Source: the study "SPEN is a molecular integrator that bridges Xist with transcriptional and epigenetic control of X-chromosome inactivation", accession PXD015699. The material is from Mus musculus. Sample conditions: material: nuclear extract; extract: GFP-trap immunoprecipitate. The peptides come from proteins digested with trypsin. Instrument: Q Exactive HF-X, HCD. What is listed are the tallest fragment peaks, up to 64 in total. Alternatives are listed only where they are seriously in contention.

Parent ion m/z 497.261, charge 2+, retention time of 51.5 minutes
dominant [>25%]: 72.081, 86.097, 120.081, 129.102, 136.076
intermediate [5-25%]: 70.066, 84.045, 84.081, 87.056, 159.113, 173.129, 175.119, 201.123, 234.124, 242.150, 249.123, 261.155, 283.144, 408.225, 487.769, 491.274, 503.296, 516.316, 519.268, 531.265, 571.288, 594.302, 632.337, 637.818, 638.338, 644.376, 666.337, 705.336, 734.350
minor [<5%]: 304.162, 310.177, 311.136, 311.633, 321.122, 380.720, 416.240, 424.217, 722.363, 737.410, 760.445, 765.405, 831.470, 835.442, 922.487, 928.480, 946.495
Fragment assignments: 84.045 = Q-NH3 immonium; 84.081 = K-NH3 immonium; 86.097 = L/I immonium; 87.056 = N immonium; 120.081 = F immonium; 129.102 = y1-H2O+; 261.155 = y2+; 408.225 = y3+; 594.302 = y4+; 705.336 = y5-NH3+; 722.363 = y5+; 835.442 = y6+; 922.487 = y7+
Peptide call: ASLQWFNK (high, 99%)
PTMs: none | Matched intensity: 39% | Bonds covered: 6 of 7